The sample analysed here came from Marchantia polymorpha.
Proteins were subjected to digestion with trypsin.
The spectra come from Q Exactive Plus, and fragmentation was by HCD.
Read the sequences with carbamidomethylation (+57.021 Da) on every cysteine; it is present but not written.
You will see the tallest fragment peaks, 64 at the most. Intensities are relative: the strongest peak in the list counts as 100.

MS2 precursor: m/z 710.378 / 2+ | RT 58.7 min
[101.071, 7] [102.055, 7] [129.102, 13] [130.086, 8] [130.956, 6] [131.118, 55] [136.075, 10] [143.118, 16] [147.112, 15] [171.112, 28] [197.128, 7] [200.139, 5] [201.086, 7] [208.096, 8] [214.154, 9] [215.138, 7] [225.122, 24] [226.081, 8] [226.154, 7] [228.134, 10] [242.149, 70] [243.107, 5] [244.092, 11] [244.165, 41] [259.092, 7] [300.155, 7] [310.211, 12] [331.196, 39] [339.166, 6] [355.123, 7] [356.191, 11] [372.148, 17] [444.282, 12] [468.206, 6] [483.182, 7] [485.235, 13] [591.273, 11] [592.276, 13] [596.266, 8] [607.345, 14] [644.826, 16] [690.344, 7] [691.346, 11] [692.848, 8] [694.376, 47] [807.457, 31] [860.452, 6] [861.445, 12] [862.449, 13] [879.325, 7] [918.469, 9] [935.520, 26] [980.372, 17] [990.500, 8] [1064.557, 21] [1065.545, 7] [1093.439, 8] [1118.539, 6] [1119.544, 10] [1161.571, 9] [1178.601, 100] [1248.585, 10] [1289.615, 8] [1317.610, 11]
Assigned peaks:
y10 1178.601
b2 242.149
y6 694.376
y2 244.165
y3 331.196
y7 807.457
y8 935.520
b2-NH3 225.122
y9 1064.557
internal QNE 372.148
y11-H2O(2+) 644.826
y1 147.112
y5 607.345
b4 485.235
y1-H2O 129.102
y4 444.282
internal NE 244.092
b3 356.191
immonium Y 136.075
a2 214.154
y10-NH3 1161.571
b5-NH3 596.266
y1-NH3 130.086
internal NE-H2O 226.081
immonium E 102.055
immonium Q 101.071
y2-H2O 226.154
b4-NH3 468.206
b3-NH3 339.166
internal QN 243.107
Putative peptide: LQNEQISYLSPK (99%)
PTMs: none
Molecular formula: C63H102N16O21
Calculated monoisotopic mass: 1418.7405 Da
Backbone bonds with an ion: 10 of 11
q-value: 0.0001
Residues whose order the peaks leave open: L1-Q2
Probable co-eluting peptide: VAEEQGIVWEEK (2+, m/z 708.86): b2 171.112, b3 300.155, y4 591.273, y5 690.344, y7 860.452